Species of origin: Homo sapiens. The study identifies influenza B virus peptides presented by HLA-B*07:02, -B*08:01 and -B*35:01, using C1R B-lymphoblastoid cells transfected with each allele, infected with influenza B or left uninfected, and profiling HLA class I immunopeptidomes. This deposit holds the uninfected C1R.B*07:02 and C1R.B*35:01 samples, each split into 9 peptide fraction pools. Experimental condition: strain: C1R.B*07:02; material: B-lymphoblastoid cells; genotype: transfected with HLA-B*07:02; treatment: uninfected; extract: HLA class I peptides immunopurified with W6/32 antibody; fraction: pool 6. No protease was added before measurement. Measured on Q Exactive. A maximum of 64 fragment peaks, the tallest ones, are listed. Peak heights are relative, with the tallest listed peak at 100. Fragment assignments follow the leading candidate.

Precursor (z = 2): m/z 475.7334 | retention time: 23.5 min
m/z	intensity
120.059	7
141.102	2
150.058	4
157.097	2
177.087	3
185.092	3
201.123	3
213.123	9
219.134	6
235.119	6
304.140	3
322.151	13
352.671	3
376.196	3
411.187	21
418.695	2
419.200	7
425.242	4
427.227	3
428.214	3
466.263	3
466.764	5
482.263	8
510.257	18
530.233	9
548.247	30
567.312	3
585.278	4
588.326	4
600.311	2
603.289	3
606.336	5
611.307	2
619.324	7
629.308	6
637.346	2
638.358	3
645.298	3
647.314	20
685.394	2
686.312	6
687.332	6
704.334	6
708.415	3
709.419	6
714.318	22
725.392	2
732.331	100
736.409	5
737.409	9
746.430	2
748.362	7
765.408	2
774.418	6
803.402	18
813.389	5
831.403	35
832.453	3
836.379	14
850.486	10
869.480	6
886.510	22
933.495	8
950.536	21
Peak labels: 157.10 [a2], 185.09 [b2], 201.12 [y2-H2O], 219.13 [y2], 304.14 [b3-H2O], 322.15 [b3], 411.19 [int PPSE], 419.20 [b4], 510.26 [int PPSEV], 585.28 [b6-H2O], 603.29 [b6], 611.31 [y6-H2O], 629.31 [y6], 645.30 [int PHPPSE], 704.33 [a7], 714.32 [b7-H2O], 732.33 [b7], 748.36 [y7-H2O], 803.40 [a8], 813.39 [b8-H2O], 831.40 [b8]
ID: SPHPPSEVT
ID confidence: 0.99
Modified residues: none | Molecular formula: C41H63N11O15 | Share of listed intensity explained: 50% | Bonds covered: 6 of 8 | Measured neutral mass: 949.452 Da